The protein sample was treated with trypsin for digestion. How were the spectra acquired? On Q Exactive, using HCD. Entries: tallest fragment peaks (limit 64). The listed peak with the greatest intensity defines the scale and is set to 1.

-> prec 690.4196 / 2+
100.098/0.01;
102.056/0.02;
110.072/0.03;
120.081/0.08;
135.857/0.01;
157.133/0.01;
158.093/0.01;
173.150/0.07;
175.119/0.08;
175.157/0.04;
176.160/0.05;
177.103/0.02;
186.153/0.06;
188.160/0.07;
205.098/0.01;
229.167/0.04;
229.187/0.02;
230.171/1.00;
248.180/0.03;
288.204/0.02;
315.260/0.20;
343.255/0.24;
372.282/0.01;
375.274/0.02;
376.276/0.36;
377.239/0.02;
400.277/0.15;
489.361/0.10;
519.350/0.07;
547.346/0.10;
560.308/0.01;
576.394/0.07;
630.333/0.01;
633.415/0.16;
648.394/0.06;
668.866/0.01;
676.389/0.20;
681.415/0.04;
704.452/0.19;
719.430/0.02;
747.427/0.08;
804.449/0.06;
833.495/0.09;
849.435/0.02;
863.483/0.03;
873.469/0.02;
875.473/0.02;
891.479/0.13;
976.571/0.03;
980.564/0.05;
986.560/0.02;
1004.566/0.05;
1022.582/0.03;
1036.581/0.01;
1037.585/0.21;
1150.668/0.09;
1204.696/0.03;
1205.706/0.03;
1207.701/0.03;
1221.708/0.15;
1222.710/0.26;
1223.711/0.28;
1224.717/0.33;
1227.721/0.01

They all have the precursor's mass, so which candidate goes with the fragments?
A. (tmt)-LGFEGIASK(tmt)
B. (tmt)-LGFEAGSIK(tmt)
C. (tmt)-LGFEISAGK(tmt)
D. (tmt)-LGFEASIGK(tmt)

Candidate B. The number of matched b and y ions is 10 for A, 16 for B, 10 for C and 12 for D.

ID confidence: 0.99
What each peak is: 102.06 is imm E | 120.08 is imm F | 177.10 is int. GF-CO | 205.10 is int. GF | 230.17 is whole tag | 315.26 is a1 | 343.26 is b1 | 372.28 is a2 | 376.28 is y1 | 400.28 is b2 | 489.36 is y2 | 519.35 is a3 | 547.35 is b3 | 576.39 is y3 | 633.42 is y4 | 648.39 is a4 | 676.39 is b4 | 681.42 is prec-H2O²⁺ | 704.45 is y5 | 719.43 is a5 | 747.43 is b5 | 804.45 is b6 | 833.50 is y6 | 863.48 is a7 | 873.47 is b7-H2O | 891.48 is b7 | 976.57 is a8 | 980.56 is y7 | 986.56 is b8-H2O | 1004.57 is b8 | 1037.59 is y8